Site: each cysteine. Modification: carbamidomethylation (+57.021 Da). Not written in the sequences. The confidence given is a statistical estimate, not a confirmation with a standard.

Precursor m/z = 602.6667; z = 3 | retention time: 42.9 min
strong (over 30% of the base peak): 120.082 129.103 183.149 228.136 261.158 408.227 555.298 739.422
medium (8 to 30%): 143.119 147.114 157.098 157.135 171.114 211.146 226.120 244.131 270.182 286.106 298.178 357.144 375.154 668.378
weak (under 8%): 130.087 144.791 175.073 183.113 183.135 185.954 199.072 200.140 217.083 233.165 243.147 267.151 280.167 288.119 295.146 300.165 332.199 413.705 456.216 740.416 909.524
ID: GVINPLSSEAVALFFNK
Confidence in the match: very high, 99%
Other contenders: none close
Modified residues: none | Molecular formula: C84H132N20O24 | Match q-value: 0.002 | Measured neutral mass: 1804.978 Da | Cleavage: one end was not made by the enzyme | Residues the ladder does not order: G1-V2, N4-E9, A10-V11
Peak labels:
- imm F, 120.082
- a2, 129.103
- y1-NH3, 130.087
- internal AV-CO, 143.119
- y1, 147.114
- b2, 157.098
- internal AV, 171.114
- internal SS, 175.073
- internal PL-CO, 183.149
- internal SE-H2O, 199.072
- internal IN-CO, 200.140
- internal PL, 211.146
- internal SE, 217.083
- internal IN, 228.136
- y2-H2O, 243.147
- y2-NH3, 244.131
- y2, 261.158
- internal FF-CO, 267.151
- b3, 270.182
- internal PLS-H2O, 280.167
- internal SEA, 288.119
- internal FF, 295.146
- internal PLS, 298.178
- internal ALF, 332.199
- internal SSEA, 375.154
- y3, 408.227
- y4, 555.298
- y5, 668.378
- y6, 739.422
- y8, 909.524

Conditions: The sample was sourced from Corallium rubrum. Conditions of this sample: material: sclerites; extract: insoluble organic matrix (acetic acid insoluble); setting: aquarium-cultured colonies, 18 °C seawater. Digestion protease: trypsin. The spectra were recorded on Q Exactive HF.